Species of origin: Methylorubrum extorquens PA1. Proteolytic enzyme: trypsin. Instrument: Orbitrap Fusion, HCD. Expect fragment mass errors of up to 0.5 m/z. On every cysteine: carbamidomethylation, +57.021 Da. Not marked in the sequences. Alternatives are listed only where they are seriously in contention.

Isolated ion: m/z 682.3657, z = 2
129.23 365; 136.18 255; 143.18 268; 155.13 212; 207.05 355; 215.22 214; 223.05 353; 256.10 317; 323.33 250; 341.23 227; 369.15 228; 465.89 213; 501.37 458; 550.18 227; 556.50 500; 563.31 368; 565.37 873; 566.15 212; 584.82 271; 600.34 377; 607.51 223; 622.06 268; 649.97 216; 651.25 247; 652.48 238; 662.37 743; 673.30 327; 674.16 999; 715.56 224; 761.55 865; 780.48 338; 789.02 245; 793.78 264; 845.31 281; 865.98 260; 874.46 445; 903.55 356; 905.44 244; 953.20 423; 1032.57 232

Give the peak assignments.
207.05 a2
563.31 y5
565.37 y11++
662.37 y6
673.30 precursor-H2O++
761.55 y7
874.46 y8
1032.57 y10

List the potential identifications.
YAPGTIVVSTAER - 0.99

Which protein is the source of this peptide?
L,D-transpeptidase (KEC54_14460, A0AAX3W9D0), residues 91 to 103 (other genes whose proteins hold it: 2).

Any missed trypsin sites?
The peptide contains none.

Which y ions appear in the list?
y5, y6, y7, y8, y10 and y11.